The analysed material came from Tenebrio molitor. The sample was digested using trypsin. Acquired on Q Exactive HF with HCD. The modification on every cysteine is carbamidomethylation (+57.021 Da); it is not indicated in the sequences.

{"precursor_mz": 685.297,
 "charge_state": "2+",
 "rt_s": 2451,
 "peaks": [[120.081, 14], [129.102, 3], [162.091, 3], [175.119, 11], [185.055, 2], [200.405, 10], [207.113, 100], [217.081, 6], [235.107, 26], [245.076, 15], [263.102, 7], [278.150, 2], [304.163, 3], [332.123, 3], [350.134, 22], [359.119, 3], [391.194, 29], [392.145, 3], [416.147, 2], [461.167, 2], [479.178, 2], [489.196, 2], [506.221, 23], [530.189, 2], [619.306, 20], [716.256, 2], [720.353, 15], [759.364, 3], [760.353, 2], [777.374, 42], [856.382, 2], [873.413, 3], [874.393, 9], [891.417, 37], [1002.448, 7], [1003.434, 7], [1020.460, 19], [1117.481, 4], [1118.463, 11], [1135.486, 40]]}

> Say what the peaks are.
[(175.119, "y(1)"), (304.163, "y(2)"), (391.194, "y(3)"), (506.221, "y(4)"), (619.306, "y(5)"), (720.353, "y(6)"), (777.374, "y(7)"), (891.417, "y(8)"), (1020.460, "y(9)"), (1135.486, "y(10)"), (235.107, "b(2)"), (350.134, "b(3)"), (479.178, "b(4)"), (489.196, "y(4)-NH3"), (759.364, "y(7)-H2O"), (760.353, "y(7)-NH3"), (873.413, "y(8)-H2O"), (874.393, "y(8)-NH3"), (1002.448, "y(9)-H2O"), (1003.434, "y(9)-NH3"), (1117.481, "y(10)-H2O"), (1118.463, "y(10)-NH3"), (332.123, "b(3)-H2O"), (461.167, "b(4)-H2O"), (207.113, "a(2)"), (217.081, "internal-SE"), (245.076, "internal-DE"), (263.102, "internal-FD"), (359.119, "internal-DEN"), (392.145, "internal-FDE"), (120.081, "immonium F")]

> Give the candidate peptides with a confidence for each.
1. SFDENGTIDSER (confident, 99%)

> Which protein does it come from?
EF-hand domain-containing protein (GEV33_003189, A0A8J6HQ82), residues 258 to 269.

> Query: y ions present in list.
y1, y2, y3, y4, y5, y6, y7, y8, y9 and y10.

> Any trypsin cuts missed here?
None.

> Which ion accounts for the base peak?
m/z 207.113 = a(2); the first 2 residues (SF), charge 1+, minus CO.